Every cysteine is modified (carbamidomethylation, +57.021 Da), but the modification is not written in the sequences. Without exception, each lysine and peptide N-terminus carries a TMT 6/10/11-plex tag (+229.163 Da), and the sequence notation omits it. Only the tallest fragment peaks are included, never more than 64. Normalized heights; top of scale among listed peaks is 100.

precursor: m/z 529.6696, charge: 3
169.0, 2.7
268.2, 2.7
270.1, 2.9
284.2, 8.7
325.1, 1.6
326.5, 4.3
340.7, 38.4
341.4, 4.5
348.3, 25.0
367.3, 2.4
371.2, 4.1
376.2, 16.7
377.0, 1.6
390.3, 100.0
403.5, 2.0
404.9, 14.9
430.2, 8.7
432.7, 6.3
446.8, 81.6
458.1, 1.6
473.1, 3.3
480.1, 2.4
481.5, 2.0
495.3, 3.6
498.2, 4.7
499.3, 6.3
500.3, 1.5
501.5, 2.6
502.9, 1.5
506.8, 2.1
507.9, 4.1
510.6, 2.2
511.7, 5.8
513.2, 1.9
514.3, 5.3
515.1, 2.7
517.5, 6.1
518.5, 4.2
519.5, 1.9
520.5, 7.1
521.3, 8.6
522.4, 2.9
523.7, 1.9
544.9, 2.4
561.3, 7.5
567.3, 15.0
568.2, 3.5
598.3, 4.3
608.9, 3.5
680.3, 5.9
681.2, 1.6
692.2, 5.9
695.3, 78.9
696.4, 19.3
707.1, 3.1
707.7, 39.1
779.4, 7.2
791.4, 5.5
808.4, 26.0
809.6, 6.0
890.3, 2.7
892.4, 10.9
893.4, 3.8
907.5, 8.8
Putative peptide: ISHLVLPVQPVR (confidence 0.99)
Modifications: only the fixed ones
Calculated monoisotopic mass: 1585.9871 Da
Mass error: -0.1 ppm
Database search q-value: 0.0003
From protein: Torsin-1A-interacting protein 2 (Tor1aip2, Q8BYU6)
Residues: 482-493
Organism: Mus musculus
Measured neutral mass: 1585.987 Da
Matched peaks: {"284.2": "b3++", "340.7": "b4++", "348.3": "y6++", "371.2": "y3+", "390.3": "b5++", "404.9": "y7++", "430.2": "b2+", "446.8": "b6++", "495.3": "b7++", "499.3": "y4+", "500.3": "y4+ M+1", "544.9": "b8++", "567.3": "b3+", "568.2": "b3+ M+1", "598.3": "y5+", "608.9": "b9++", "680.3": "b4+", "681.2": "b4+ M+1", "695.3": "y6+", "696.4": "y6+ M+1", "707.1": "b11++", "779.4": "b5+", "791.4": "y7-NH3+", "808.4": "y7+", "809.6": "y7+ M+1", "892.4": "b6+", "893.4": "b6+ M+1", "907.5": "y8+"}

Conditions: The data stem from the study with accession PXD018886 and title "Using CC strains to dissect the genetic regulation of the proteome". The biological material was derived from Mus musculus. Conditions of this sample: material: liver; strain: Collaborative Cross inbred strains (mixed); mixed: 10 Collaborative Cross mice of both sexes plus pooled reference channel. The peptides come from proteins digested with trypsin. The instrument was Orbitrap Fusion Lumos, and the fragmentation method was CID. Low-resolution MS/MS; allow 0.5 m/z on fragment masses.